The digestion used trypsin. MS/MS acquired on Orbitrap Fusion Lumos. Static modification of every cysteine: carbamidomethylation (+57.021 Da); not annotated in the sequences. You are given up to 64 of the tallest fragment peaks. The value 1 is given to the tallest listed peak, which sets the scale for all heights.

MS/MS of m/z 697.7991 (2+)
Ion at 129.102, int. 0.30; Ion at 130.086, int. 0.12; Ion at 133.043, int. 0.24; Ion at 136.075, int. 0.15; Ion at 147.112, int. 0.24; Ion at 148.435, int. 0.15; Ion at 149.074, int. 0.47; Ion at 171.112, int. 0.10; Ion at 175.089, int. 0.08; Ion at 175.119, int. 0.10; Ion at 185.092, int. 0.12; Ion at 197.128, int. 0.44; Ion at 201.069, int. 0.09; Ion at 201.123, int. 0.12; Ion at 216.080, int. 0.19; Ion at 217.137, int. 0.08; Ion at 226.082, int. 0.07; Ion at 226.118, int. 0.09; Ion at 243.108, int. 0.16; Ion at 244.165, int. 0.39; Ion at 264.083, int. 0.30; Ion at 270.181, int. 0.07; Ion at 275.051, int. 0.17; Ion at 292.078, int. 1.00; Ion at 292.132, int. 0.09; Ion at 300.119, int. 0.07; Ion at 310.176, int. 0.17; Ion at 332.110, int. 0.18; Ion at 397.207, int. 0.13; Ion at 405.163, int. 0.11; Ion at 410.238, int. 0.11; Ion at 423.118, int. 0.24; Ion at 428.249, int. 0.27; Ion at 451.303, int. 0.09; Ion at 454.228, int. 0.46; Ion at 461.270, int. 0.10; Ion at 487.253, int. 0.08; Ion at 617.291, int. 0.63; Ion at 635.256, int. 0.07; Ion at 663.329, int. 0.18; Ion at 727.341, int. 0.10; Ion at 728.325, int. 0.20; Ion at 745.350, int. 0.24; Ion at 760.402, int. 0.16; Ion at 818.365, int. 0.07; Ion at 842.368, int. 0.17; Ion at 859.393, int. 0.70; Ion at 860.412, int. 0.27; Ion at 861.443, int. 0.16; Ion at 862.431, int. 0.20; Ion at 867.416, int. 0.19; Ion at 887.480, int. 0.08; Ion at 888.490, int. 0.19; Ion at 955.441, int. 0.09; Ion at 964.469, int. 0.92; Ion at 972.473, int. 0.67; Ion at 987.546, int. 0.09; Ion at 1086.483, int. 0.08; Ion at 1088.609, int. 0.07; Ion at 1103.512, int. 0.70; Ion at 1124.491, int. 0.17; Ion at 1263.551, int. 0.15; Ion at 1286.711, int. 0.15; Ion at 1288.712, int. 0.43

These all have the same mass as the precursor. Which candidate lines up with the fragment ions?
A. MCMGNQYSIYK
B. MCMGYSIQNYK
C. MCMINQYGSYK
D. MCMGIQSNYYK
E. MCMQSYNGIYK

MCMINQYGSYK, choice C. The number of matched b and y ions is 7 for A, 7 for B, 12 for C, 7 for D and 7 for E.

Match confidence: almost certain
Peak assignments: y1 +K = 147.11, y2 +Y = 310.18, y3 +S = 397.21, y4 +G = 454.23, y5 +Y = 617.29, y6 +Q = 745.35, y7 +N = 859.39, y8 +I = 972.47, y9 +M = 1103.51, y10 +C = 1263.55, b2 +MC = 292.08, b3 +M = 423.12, y1-H2O = 129.10, y1-NH3 = 130.09, y6-H2O = 727.34, y6-NH3 = 728.33, y7-NH3 = 842.37, y8-NH3 = 955.44, y9-NH3 = 1086.48, a2 = 264.08, internal NQ = 243.11, internal CMI = 405.16, immonium C(cam) = 133.04, immonium Y = 136.08